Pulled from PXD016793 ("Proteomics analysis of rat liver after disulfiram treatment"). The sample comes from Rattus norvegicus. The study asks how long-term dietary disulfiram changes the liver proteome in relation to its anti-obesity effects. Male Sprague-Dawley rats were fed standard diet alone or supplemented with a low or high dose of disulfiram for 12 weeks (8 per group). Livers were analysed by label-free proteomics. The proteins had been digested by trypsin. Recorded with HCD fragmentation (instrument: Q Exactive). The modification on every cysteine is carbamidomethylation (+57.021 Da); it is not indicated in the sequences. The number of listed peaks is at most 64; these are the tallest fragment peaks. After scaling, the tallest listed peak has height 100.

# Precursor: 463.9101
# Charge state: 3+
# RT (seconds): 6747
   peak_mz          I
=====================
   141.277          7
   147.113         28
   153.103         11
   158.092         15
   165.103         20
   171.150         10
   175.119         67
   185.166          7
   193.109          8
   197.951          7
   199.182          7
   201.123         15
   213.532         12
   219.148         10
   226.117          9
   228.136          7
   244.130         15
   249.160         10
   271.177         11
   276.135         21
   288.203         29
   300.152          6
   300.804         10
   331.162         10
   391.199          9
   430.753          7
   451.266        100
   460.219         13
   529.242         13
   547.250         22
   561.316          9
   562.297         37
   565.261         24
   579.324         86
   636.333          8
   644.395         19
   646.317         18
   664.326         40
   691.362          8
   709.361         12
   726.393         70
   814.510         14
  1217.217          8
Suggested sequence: KDFSSVFQYLR
ID confidence: 99%
Modified residues: none
Error: -0.3 ppm
Explained intensity: 71%
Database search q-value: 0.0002
From protein: 3-hydroxyisobutyrate dehydrogenase, mitochondrial (Hibadh, P29266)
Position in protein: 320-330
Species: Rattus norvegicus
Measured neutral mass: 1388.708 Da
Order not fixed by the main ion series: K1-D2
Fragment matches:
158.092,y1-NH3
175.119,y1
226.117,b2-H2O
244.130,b2
271.177,y2-NH3
276.135,internal-FQ
288.203,y2
391.199,b3
451.266,y3
460.219,b4-H2O
547.250,b5-H2O
561.316,y4-H2O
562.297,y4-NH3
565.261,b5
579.324,y4
636.333,a6
646.317,b6-H2O
664.326,b6
709.361,y5-NH3
726.393,y5